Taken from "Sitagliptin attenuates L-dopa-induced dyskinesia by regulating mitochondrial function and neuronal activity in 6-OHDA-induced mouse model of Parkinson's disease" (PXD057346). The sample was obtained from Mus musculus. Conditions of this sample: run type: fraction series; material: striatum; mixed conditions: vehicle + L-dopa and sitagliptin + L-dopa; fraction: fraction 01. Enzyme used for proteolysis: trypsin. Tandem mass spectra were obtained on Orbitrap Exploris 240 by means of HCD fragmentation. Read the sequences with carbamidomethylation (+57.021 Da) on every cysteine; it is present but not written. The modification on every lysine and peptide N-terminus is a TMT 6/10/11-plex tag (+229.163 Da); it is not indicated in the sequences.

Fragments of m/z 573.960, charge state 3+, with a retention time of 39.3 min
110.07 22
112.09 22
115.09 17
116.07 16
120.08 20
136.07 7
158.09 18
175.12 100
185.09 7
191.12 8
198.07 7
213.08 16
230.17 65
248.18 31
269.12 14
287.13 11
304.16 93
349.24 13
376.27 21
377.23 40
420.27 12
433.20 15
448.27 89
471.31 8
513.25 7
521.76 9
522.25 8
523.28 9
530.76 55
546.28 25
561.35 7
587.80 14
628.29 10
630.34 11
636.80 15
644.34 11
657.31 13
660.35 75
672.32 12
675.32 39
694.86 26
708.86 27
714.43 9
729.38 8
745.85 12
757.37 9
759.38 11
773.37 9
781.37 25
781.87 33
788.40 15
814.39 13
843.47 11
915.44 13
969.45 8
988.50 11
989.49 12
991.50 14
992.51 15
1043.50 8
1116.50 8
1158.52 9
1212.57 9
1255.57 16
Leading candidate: FAPN[+0.9840]QTRELEER, 99%
Monoisotopic mass: 1718.8791 Da | Intensity explained: 69% | Backbone bonds with an ion: 9 of 11 | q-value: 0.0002 | From protein: Band 4.1-like protein 1 (Epb41l1, Q9Z2H5) | Protein positions: 242-253 | Organism: Mus musculus | Residues the ladder does not order: P3-N4, T6-R7
Fragment ions: {"112.09": "Imm-R-17", "120.08": "Imm-F", "158.09": "y1-17", "175.12": "y1", "185.09": "internal PN[+0.9840]-28", "213.08": "internal PN[+0.9840]", "230.17": "tag ion", "287.13": "y2-17", "304.16": "y2", "349.24": "a1", "377.23": "b1", "420.27": "a2", "433.20": "y3", "448.27": "b2", "521.76": "y8-18^2+", "522.25": "y8-17^2+", "523.28": "b7^2+", "530.76": "y8^2+", "546.28": "y4", "587.80": "b8^2+", "628.29": "y10-17^2+", "636.80": "y10^2+", "644.34": "b9^2+", "657.31": "y5-18", "660.35": "b4", "672.32": "y11^2+", "675.32": "y5", "708.86": "b10^2+", "788.40": "b5", "814.39": "y6-17", "915.44": "y7-17", "1043.50": "y8-17", "1158.52": "y9-17", "1255.57": "y10-17"}